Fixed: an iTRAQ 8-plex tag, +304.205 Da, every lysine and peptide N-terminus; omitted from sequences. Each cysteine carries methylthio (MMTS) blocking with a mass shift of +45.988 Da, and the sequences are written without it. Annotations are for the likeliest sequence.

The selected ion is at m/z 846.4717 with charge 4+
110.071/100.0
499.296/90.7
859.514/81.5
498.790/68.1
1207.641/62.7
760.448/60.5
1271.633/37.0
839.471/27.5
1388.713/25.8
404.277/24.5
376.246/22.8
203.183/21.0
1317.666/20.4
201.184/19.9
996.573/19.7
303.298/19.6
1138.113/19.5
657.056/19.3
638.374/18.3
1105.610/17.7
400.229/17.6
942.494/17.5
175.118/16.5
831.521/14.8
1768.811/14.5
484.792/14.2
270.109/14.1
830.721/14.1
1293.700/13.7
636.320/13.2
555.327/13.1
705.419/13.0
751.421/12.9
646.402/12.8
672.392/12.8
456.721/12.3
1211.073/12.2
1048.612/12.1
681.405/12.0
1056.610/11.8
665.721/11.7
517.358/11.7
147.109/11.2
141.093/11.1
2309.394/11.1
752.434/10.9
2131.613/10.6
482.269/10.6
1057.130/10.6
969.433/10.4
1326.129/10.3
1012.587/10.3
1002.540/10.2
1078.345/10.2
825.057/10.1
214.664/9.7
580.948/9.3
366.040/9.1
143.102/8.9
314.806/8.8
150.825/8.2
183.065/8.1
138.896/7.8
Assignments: 110.071 (immonium H), 175.118 (y1), 270.109 (internal PGD), 404.277 (b1), 482.269 (y5-NH3), 498.790 (b6++), 499.296 (y5), 517.358 (b2), 555.327 (b7++), 636.320 (y13++), 646.402 (b3), 752.434 (y8-CH4SO), 760.448 (b4), 831.521 (a5), 839.471 (y9-CH4SO), 859.514 (b5), 996.573 (b6), 1002.540 (y10), 1056.610 (b14++), 1207.641 (y13-CH4SO), 1271.633 (y13)
Peptide call: VLENVHIAANKNTVPGDVSAM(+15.99)VPGGIR 0.90
Elemental formula: C133[13C]14H248N42[15N]2O44S
Precursor error: -2.2 ppm
Matched intensity: 56%
Backbone bonds with an ion: 11 of 26
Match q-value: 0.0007
Stretches of unproven order: A8-V14, P15-D17, V18-V22, P23-I26

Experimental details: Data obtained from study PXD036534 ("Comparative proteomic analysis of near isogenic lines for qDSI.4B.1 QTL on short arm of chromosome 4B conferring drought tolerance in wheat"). Material from Triticum aestivum was analysed. Near-isogenic wheat lines differing at the drought tolerance QTL qDSI.4B.1 on chromosome 4BS (tolerant versus susceptible isolines) were grown under well-watered or drought stress conditions, and flag leaves were sampled 7 days after anthesis. Leaf proteomes were compared by iTRAQ 8-plex labelling to find proteins behind the tolerance, with three biological replicates. Recorded for this sample: strain: near-isogenic line pair qDSI.4B.1-8; material: flag leaf; time: 7 days after anthesis; fraction: 8. Digestion was done with trypsin. Mass spectrometer: Q Exactive HF.